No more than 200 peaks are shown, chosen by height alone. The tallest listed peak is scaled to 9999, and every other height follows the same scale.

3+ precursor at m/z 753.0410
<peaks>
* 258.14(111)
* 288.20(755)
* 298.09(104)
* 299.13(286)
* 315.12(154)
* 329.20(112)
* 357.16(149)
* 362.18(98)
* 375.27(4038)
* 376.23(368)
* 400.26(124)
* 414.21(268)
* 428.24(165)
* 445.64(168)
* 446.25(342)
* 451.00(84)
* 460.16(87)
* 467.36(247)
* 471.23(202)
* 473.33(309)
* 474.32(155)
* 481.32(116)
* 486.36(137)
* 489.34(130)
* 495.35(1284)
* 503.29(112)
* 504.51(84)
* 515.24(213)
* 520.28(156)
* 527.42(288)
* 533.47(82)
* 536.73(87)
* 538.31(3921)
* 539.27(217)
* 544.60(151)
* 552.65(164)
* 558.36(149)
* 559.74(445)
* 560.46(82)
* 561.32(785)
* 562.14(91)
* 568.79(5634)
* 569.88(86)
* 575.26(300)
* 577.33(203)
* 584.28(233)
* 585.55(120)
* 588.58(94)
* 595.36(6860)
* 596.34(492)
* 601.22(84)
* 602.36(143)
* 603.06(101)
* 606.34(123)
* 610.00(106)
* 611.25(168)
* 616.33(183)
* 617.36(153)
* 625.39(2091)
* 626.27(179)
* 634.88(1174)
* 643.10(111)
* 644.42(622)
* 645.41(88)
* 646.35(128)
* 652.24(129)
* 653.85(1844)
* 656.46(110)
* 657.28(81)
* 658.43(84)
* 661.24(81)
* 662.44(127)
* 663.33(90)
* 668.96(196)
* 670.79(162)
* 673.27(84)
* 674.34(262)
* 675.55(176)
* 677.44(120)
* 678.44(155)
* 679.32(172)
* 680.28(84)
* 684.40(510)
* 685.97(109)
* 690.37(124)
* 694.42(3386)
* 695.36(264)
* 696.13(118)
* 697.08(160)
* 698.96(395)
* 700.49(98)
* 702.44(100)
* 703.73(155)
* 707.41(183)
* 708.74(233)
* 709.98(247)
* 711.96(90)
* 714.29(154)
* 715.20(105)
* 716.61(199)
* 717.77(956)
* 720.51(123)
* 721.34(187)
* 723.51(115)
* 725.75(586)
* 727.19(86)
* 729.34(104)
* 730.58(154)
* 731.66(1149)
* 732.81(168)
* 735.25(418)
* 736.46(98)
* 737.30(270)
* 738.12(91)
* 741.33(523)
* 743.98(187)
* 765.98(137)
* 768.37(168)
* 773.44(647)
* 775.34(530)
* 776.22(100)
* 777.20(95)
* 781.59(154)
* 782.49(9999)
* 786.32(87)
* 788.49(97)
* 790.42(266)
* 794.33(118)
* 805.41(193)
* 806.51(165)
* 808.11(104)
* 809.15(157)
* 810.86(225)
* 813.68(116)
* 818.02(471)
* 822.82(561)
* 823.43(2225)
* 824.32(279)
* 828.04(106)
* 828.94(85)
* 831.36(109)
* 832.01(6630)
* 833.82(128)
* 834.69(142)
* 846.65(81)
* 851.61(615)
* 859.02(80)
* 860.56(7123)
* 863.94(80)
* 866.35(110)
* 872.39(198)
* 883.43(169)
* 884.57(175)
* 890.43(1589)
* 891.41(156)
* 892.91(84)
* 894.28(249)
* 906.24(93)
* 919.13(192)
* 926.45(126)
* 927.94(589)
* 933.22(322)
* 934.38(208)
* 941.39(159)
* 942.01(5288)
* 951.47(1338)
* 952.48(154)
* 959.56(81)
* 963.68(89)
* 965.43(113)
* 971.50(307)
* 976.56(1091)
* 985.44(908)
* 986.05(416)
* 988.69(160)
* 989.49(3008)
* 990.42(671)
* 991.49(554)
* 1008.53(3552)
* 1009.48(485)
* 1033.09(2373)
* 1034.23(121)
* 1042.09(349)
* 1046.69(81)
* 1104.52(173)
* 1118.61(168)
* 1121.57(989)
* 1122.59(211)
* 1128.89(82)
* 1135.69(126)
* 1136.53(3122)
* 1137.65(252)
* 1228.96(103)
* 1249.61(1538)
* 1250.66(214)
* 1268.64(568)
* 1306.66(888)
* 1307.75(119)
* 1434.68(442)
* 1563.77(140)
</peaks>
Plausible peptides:
1) (+229.16)-VADEMDVM(+15.99)LGQEVGYSIR | confident
PTMs: a TMT 6/10/11-plex tag on the N-terminus and oxidation on M8; Elemental formula: C93[13C]4H158N23[15N]O33S2; Bonds covered: 15 of 17; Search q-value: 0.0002; From protein: ATP-dependent RNA helicase DHX15 (DHX15, O43143); Position in protein: 205-222; Organism: Homo sapiens; Stretches of unproven order: V1-D3
Fragment matches: 288.20 is y2, 375.27 is y3, 376.23 is y3 13C, 495.35 is b7²⁺, 515.24 is b3, 538.31 is y4, 539.27 is y4 13C, 561.32 is y10²⁺, 568.79 is b8²⁺, 577.33 is y5-H2O, 595.36 is y5, 596.34 is y5 13C, 625.39 is b9²⁺, 634.88 is y11²⁺, 644.42 is b4, 645.41 is b4 13C, 653.85 is b10²⁺, 684.40 is y12²⁺, 694.42 is y6, 695.36 is y6 13C, 717.77 is b11²⁺, 773.44 is b12-H2O²⁺, 775.34 is b5, 776.22 is b5 13C, 782.49 is b12²⁺, 823.43 is y7, 824.32 is y7 13C, 832.01 is b13²⁺, 860.56 is b14²⁺, 890.43 is b6, 891.41 is b6 13C, 942.01 is b15²⁺, 951.47 is y8, 952.48 is y8 13C, 971.50 is b7-H2O, 976.56 is b16-H2O²⁺, 985.44 is b16²⁺, 989.49 is b7, 990.42 is b7 13C, 1008.53 is y9, 1009.48 is y9 13C, 1033.09 is b17-H2O²⁺, 1042.09 is b17²⁺, 1121.57 is y10, 1122.59 is y10 13C, 1136.53 is b8, 1137.65 is b8 13C, 1249.61 is b9, 1268.64 is y11, 1306.66 is b10, 1307.75 is b10 13C, 1434.68 is b11

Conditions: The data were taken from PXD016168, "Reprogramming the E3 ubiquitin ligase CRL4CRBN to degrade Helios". This one is from Homo sapiens. Recorded for this sample: run type: fraction series; strain: Jurkat; material: cells; health: T-cell acute lymphoblastic leukemia cell line; time: 4 hours; tmt channels: vehicle (DMSO) x3, ALV1 1 µM, ALV2 1 µM; fraction: 7. Proteins were proteolysed with trypsin. Run on Orbitrap Fusion Lumos, fragmented with CID. Fragment tolerance: 0.5 m/z.